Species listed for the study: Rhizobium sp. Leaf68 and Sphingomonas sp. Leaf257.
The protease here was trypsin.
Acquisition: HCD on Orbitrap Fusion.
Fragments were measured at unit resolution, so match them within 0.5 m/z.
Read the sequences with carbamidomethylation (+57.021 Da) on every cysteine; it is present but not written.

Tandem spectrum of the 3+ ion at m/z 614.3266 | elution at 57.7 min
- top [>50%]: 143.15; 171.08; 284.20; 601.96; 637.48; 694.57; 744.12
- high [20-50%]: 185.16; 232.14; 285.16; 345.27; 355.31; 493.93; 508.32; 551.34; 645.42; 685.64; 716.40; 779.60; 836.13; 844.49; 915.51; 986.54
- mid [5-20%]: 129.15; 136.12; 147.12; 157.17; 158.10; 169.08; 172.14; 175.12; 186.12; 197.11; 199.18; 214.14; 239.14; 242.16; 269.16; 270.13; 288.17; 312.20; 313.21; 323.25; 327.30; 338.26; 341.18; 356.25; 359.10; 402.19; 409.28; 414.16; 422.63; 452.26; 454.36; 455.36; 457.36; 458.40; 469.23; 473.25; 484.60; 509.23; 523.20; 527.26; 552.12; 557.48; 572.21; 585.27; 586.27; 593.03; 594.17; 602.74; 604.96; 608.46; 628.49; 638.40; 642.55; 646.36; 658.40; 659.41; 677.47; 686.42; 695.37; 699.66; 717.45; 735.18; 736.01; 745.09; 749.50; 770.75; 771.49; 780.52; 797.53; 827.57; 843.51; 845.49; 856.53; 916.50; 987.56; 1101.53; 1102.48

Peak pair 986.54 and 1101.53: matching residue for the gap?
Observed difference: 114.99. Matching residue: aspartate (D). Residue mass: 115.03.

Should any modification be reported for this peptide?
Modifications to report: none.

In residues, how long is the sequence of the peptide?
The peptide has 18 residues.

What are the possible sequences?
AVLAVNATDAAQAHYLGR
P(correct): 99%
Close rivals: none

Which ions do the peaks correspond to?
136.12 [Imm-Y], 143.15 [a2], 157.17 [y1-H2O], 171.08 [b2], 175.12 [y1], 214.14 [y2-H2O], 232.14 [y2], 284.20 [b3], 323.25 [y5^2], 327.30 [a4 or y3-H2O], 345.27 [y3], 355.31 [b4], 356.25 [b4 isotope], 454.36 [b5], 458.40 [y8^2], 493.93 [y9^2], 508.32 [y4], 509.23 [y4 isotope], 551.34 [y10^2 or b6-NH3], 601.96 [y11^2], 637.48 [y12^2], 645.42 [y5], 646.36 [y5 isotope], 658.40 [b14-H2O^2], 694.57 [y13^2], 716.40 [y6], 717.45 [y6 isotope], 744.12 [y14^2], 779.60 [y15^2], 836.13 [y16^2], 844.49 [y7], 845.49 [y7 isotope], 915.51 [y8], 916.50 [y8 isotope], 986.54 [y9], 987.56 [y9 isotope], 1101.53 [y10], 1102.48 [y10 isotope]